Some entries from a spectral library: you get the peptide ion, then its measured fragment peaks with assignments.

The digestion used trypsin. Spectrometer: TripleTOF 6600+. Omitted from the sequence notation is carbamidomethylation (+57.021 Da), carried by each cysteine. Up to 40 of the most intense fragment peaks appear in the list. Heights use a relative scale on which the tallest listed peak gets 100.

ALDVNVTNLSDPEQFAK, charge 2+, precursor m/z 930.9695
147.111 4 y1
234.146 6
282.145 4 b3-H2O
286.138 4
300.158 24 b3
311.134 4
329.147 15 int. DVN
365.224 9 y3
371.228 11 a4
399.222 6 b4
400.177 6
453.260 6
495.256 6 b5-H2O
496.227 4
496.271 4
513.268 24 b5
542.289 4
594.327 4 b6-H2O
595.304 9 b6-NH3
612.335 28 b6
642.346 4
677.348 5
701.359 6 y6-H2O
719.371 39 y6
720.388 13
810.400 6 b8-NH3
834.401 5 y7
921.442 45 y8
922.964 6
923.486 6 b9-NH3
940.503 11 b9
1034.521 13 y9
1142.600 11
1148.564 29 y10
1249.612 93 y11
1348.677 21 y12
1429.710 6
1462.707 31 y13
1463.740 19
1861.013 100
Probability correct: 99%

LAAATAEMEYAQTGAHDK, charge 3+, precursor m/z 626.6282
143.081 10 int. AA
157.133 57 a2
185.128 81 b2
185.165 45
213.158 21
226.120 9
256.164 34 b3
262.142 9 y2
297.154 13
299.204 9
327.203 13 b4
399.199 13 y3
488.320 24
527.259 18 y5
587.396 13
628.300 33 y6
681.297 9 y12-H2O^2+
690.302 14 y12^2+
715.443 9
756.359 42 y7
763.722 11
827.403 49 y8
838.876 13 y16-NH3^2+
848.377 15
867.364 10
888.420 10 b9
938.408 14
990.462 54 y9
1119.508 49 y10
1250.547 36
1251.580 39
1379.592 24 y12
1450.624 15 y13
1551.679 38 y14
1622.714 45 y15
1693.749 100 y16
1764.768 39 y17
1877.046 24
1877.866 10 prec
2290.165 66
Probability correct: 99%